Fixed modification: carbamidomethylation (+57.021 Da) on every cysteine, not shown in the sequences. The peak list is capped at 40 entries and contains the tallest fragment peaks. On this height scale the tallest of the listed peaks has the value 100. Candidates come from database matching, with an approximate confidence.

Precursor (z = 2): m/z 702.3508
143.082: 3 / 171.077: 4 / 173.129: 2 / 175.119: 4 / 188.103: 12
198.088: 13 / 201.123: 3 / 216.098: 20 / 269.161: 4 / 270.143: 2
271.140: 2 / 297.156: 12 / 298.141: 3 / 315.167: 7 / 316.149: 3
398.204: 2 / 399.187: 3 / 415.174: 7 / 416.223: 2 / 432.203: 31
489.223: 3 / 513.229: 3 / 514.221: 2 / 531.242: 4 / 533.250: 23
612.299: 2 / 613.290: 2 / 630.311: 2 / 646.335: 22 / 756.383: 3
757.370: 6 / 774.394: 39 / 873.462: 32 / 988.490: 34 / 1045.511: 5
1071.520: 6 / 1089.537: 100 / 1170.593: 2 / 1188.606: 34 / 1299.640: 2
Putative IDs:
1) NTVTDVQLTPCR - 0.99
PTMs: only the fixed ones
Molecular formula: C57H98N18O21S
Error: -0.3 ppm
Backbone bonds with an ion: 9 of 11
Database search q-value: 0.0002
Protein's organism: Trichoplusia ni
Marked peaks: y9 at 1089.54 | y6 at 774.39 | y8 at 988.49 | y10 at 1188.61 | y7 at 873.46 | y3 at 432.20 | y4 at 533.25 | y5 at 646.34 | b2 at 216.10 | b2-18 at 198.09 | b3-18 at 297.16 | a2 at 188.10 | b3 at 315.17 | y3-17 at 415.17 | y6-17 at 757.37 | y9-18 at 1071.52 | b5 at 531.24 | y1 at 175.12 | internal VTD at 316.15 | internal TV at 201.12 | b5-18 at 513.23 | b4-17 at 399.19 | y6-18 at 756.38 | b3-17 at 298.14 | b6-18 at 612.30 | internal TV-28 at 173.13 | y10-18 at 1170.59 | b6 at 630.31 | b4-18 at 398.20

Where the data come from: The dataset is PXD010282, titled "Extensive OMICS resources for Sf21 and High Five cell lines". The study's record names Spodoptera frugiperda and Trichoplusia ni. The protein sample was treated with trypsin for digestion. Peaks come from MaxQuant's processed lists, in which most multiply charged fragments are given as 1+.